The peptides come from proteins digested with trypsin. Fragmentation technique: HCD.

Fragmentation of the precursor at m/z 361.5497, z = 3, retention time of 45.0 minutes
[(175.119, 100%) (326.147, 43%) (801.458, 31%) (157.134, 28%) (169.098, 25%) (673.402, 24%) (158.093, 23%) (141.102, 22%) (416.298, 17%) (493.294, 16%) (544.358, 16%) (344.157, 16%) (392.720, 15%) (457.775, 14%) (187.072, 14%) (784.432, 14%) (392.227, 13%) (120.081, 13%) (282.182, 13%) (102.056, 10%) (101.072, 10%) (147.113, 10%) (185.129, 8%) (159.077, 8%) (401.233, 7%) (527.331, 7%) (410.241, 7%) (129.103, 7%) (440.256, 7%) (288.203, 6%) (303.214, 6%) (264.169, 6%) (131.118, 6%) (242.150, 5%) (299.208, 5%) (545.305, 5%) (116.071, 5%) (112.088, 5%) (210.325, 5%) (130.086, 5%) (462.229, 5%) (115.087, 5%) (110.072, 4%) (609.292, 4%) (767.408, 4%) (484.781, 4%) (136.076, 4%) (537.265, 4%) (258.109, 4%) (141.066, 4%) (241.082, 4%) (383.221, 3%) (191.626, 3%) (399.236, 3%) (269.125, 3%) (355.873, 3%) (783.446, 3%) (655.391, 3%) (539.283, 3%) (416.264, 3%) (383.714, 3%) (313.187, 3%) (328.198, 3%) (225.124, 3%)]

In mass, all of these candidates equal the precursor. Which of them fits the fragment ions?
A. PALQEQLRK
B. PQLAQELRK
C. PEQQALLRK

Choose A, PALQEQLRK. Match counts for b and y ions: 13 for A, 6 for B and 4 for C.

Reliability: confident
Peak annotations:
101.07: immonium Q
102.06: immonium E
112.09: immonium R-NH3
129.10: y1-H2O
130.09: y1-NH3
141.10: a2
147.11: y1
157.13: AL-CO internal
169.10: b2
185.13: AL internal
242.15: LQ internal
258.11: QE internal
264.17: b3-H2O
282.18: b3
303.21: y2
313.19: ALQ internal
328.20: y5-H2O²⁺
355.87: parent-NH3³⁺
392.23: b4-H2O
392.72: y6-NH3²⁺
401.23: y6²⁺
410.24: b4
416.30: y3
457.78: y7²⁺
484.78: y8-NH3²⁺
493.29: y8²⁺
527.33: y4-NH3
539.28: b5
544.36: y4
655.39: y5-H2O
673.40: y5
783.45: y6-H2O
784.43: y6-NH3
801.46: y6